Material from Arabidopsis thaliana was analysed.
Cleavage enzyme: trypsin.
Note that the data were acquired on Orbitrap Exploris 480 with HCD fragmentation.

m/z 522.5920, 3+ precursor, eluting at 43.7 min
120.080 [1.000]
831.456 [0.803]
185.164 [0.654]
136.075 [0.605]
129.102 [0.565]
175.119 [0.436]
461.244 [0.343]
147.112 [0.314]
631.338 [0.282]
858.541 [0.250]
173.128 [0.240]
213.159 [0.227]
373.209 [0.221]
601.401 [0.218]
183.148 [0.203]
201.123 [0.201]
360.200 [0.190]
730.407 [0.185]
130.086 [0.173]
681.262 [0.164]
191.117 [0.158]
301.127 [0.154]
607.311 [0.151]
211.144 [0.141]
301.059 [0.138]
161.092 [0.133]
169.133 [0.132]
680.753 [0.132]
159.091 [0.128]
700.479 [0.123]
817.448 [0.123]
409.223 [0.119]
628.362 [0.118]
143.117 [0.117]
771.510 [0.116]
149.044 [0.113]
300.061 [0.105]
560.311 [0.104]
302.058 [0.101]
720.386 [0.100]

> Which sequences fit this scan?
YHAEFTPLFSPEK
How sure: confident

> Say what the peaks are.
m/z 147.112: y_1 +K
m/z 373.209: y_3 +PE
m/z 607.311: y_5 +FS
m/z 720.386: y_6 +L
m/z 817.448: y_7 +P
m/z 409.223: y_7²⁺
m/z 301.127: b_2 +YH
m/z 129.102: y_1-H2O
m/z 130.086: y_1-NH3
m/z 120.080: imm. F
m/z 136.075: imm. Y